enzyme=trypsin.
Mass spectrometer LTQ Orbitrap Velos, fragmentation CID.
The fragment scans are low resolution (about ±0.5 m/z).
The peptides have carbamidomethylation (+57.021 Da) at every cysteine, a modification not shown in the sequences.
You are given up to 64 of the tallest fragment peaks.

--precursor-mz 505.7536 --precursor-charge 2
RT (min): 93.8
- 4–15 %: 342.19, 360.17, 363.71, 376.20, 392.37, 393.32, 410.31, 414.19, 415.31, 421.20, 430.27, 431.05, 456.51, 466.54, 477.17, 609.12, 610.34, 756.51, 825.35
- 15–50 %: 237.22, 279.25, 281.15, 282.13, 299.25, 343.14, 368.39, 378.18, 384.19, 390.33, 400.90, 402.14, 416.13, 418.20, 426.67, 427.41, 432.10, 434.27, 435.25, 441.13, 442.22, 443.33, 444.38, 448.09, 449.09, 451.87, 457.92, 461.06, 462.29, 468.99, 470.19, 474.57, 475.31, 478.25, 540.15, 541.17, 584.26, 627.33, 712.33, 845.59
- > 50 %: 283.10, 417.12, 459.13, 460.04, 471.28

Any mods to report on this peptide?
Reportable modification: yes; oxidation on M9.

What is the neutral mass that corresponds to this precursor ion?
1009.493 Da, which is the difference m/z − 1.00728 multiplied by 2.

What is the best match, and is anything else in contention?
  NALQLSFAM(+15.99): 0.99

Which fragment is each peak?
y2 237.22
b3-H2O 281.15
b3-NH3 282.13
b3 299.25
y3 384.19
y4 471.28
y5 584.26
b6-NH3 610.34
b6 627.33
y6 712.33
y7 825.35

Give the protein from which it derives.
AP-3 complex subunit beta (rb-RA, A0A0C5K8A6), residues 1170 to 1178; the same sequence is also encoded elsewhere (other genes: 1).

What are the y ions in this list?
y2, y3, y4, y5, y6 and y7.

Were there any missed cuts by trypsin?
Zero.